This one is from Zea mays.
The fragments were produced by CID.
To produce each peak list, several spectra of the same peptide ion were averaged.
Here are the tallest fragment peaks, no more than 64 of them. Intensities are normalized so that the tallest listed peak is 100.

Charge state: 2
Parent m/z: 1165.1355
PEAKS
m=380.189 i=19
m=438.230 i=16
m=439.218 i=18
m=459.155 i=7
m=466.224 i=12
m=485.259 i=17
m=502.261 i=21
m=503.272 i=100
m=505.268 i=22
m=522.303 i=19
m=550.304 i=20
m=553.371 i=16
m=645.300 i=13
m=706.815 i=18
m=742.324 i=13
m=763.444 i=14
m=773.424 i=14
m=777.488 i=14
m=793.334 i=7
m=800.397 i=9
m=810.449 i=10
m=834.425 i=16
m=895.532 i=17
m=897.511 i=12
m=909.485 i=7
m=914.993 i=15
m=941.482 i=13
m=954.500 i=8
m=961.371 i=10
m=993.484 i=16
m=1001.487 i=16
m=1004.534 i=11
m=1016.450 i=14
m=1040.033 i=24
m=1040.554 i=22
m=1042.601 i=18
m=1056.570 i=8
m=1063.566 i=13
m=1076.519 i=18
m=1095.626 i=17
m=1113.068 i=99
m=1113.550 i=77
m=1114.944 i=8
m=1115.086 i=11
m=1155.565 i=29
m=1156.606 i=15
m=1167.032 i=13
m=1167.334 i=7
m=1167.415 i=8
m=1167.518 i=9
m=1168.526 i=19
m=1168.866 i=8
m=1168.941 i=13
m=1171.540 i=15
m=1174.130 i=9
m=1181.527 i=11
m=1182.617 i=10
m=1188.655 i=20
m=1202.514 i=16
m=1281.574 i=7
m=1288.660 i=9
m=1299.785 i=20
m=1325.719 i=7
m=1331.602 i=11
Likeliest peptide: LHWLQLLHFHIGSMIPTTGK (0.90)
PTMs: none
Formula: C110H169N29O25S
Backbone bonds with an ion: 8 of 19
Peak labels:
- y5, 503.272
- y8, 834.425
- y10, 1004.534
- y12, 1288.660
- y18 2+, 1040.033
- b4, 550.304
- b9, 1188.655
- b10, 1325.719
- b18 2+, 1063.566
- y5-H2O, 485.259
- b6-H2O, 773.424
- parent-NH3 2+, 1156.606